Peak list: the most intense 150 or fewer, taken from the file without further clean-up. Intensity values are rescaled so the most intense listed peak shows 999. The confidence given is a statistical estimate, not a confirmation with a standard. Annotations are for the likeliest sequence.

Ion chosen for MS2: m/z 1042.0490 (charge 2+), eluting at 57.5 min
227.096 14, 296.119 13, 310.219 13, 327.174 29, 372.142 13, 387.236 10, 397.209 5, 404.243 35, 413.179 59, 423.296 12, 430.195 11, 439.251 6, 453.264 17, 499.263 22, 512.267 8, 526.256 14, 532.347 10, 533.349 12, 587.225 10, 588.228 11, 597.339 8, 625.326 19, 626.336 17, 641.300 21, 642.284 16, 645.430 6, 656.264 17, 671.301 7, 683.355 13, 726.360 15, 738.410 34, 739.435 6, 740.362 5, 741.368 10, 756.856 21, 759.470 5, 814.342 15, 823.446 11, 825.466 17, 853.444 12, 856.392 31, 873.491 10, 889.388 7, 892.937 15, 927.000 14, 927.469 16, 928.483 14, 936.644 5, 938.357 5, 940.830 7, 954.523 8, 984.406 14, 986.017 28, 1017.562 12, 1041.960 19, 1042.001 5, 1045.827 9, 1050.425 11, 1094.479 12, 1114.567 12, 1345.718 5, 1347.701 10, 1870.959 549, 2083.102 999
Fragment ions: y16 at 1870.959, internal PEW at 413.179, y4 at 404.243, b6 at 738.410, b5 at 625.326, y16-NH3++ at 927.469, internal PEWI at 526.256, b7 at 853.444, y10-NH3 at 1114.567, y5 at 532.347, b4 at 439.251, y6 at 645.430, y7 at 759.470
Possible peptides:
* LVPEWIDVDQENLKGTVK	strong
Elemental formula: C94H151N23O30
Monoisotopic mass: 2082.0997 Da
Precursor mass error: -7.8 ppm
Intensity explained: 32%
Cleavages seen: 9 of 17
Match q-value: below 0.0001

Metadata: Digestion enzyme: trypsin.